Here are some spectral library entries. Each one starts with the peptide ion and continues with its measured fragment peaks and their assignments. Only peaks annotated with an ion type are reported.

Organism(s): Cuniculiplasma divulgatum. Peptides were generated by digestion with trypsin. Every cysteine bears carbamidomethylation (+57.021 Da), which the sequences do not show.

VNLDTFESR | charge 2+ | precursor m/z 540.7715
186.122 7 = a2
214.116 11 = b2
262.149 6 = y2
639.312 25 = y5
754.339 35 = y6
867.422 47 = y7
964.439 3 = y8-NH3
981.467 18 = y8
1080.533 100 = precursor
Est. probability: 99%

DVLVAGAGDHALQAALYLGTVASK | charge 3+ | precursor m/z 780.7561
215.100 4 = b2
234.141 2 = y2
305.179 2 = y3
328.183 6 = b3
427.255 4 = b4
562.319 11 = y6
659.844 7 = b14++
675.406 6 = y7
775.089 3 = precursor-NH3+++
838.465 8 = y8
951.559 4 = y9
1054.055 2 = b22++
1063.603 3 = y22++
1093.613 2 = y11
1842.978 7 = y19
1914.012 19 = y20
2340.262 100 = precursor
Est. probability: 99%